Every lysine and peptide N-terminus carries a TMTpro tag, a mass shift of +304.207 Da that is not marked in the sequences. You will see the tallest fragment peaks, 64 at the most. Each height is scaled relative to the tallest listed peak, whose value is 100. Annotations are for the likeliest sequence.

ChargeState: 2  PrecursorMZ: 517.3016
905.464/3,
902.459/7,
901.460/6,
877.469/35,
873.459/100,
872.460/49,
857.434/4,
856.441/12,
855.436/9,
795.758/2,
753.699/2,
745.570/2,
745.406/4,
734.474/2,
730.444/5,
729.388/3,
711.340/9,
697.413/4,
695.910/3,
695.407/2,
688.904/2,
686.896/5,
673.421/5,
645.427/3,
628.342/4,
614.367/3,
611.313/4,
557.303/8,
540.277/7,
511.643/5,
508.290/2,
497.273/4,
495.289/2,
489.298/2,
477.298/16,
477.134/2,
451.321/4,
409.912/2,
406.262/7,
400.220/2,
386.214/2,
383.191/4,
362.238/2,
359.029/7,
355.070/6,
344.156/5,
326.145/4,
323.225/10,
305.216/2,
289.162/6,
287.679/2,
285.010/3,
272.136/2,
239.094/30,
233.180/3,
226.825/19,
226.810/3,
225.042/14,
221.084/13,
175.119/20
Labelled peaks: 175.12: y1 +R, 557.30: y5, 628.34: y6 +A, 406.26: b1 +T, 477.30: b2 +A, 673.42: b4 +PV, 730.44: b5 +G, 344.16: y3-NH3, 540.28: y5-NH3, 611.31: y6-NH3, 645.43: a4, 305.22: whole tag
Likeliest peptide: TAPVGER
Match confidence: 95%
Chemical formula: C38[13C]7H77N11[15N]2O14 | Monoisotopic mass: 1032.5888 Da | Precursor mass error: -0.2 ppm | Order not shown by the fragments: P3-V4

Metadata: The proteins had been digested by trypsin. Instrument used: Orbitrap Fusion Lumos.